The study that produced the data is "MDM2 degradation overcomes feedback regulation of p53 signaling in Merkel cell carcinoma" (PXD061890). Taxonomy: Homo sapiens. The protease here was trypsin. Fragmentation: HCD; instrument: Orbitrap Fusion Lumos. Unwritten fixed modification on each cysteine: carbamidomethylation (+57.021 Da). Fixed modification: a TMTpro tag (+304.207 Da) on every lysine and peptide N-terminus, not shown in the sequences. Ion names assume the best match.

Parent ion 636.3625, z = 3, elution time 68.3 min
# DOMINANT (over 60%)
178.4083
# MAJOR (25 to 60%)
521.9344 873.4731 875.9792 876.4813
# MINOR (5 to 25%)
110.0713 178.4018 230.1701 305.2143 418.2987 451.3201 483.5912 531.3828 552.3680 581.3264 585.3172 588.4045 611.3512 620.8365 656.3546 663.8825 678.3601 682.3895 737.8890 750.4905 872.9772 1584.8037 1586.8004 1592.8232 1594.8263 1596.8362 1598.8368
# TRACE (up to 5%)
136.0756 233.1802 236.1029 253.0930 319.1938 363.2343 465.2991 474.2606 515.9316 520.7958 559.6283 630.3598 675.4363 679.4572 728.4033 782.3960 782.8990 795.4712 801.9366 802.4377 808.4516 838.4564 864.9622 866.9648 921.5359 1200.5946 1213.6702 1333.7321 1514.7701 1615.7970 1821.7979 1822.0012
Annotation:
m/z 451.3201: y1
m/z 552.3680: y2
m/z 1213.6702: y8
m/z 663.8825: y9²⁺
m/z 728.4033: y10²⁺
m/z 581.3264: b2
m/z 808.4516: b4
m/z 921.5359: b5
m/z 630.3598: prec-H2O³⁺
m/z 305.2143: tag ion
Rank 1: FEINLISPDTK plus a sodium ion in place of a proton (+21.982 Da), site not determined (prob. 75%)